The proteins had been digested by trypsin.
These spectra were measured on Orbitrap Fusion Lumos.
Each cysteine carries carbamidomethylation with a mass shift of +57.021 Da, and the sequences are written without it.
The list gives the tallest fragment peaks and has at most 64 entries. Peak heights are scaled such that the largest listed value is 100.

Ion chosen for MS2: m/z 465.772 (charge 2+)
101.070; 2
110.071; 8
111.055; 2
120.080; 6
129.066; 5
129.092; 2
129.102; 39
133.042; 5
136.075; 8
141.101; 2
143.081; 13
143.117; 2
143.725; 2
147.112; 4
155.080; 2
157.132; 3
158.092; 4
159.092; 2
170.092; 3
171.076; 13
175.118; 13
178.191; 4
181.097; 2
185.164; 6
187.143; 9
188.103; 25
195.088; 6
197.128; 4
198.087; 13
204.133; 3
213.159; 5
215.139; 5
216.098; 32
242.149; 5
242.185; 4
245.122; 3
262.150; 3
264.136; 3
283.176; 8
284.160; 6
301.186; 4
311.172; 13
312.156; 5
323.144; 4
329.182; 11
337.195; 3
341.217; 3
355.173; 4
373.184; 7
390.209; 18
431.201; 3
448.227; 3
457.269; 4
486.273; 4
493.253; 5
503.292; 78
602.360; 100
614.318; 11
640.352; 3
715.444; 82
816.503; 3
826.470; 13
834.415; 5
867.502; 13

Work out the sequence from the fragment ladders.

The 2+ precursor ion, m/z 465.772, has neutral mass 929.529 Da.

y fragments, read from the C-terminus, starting with one water and one proton (19.018):
y1 175.118: +156.100 = R
y2 262.150: +87.032 = S
y3 390.209: +128.059 = Q
y4 503.292: +113.083 = L/I
y5 602.360: +99.068 = V
y6 715.444: +113.084 = L/I
MH+ - last y ion: 215.09 = possibly N + T, or Q + S (order not shown)

b series (read from the N-terminus; start 1.007, a proton):
b2 216.098: +215.091 = possibly N + T, or Q + S (order not shown)
b3 329.182: +113.084 = L/I

From these steps alone: <215.091>LVLQSR. L stands for leucine or isoleucine, which have the same mass.

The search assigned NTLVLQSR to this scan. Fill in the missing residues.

Gap 215.091 -> NT (215.091)
Calculated mass 929.529 Da; observed 929.529 Da.

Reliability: 99%
Annotated peaks:
y1 175.118
y2 262.150
y3 390.209
y4 503.292
y5 602.360
y6 715.444
b2 216.098
b3 329.182
y1-NH3 158.092
y2-NH3 245.122
y3-NH3 373.184
b2-H2O 198.087
b3-H2O 311.172
b3-NH3 312.156
a2 188.103
a3 301.186
internal LV-CO 185.164
internal TL-CO 187.143
internal TL-H2O 197.128
internal LV 213.159
internal TL 215.139
internal LQ 242.149
internal VLQ 341.217
imm. Q 101.070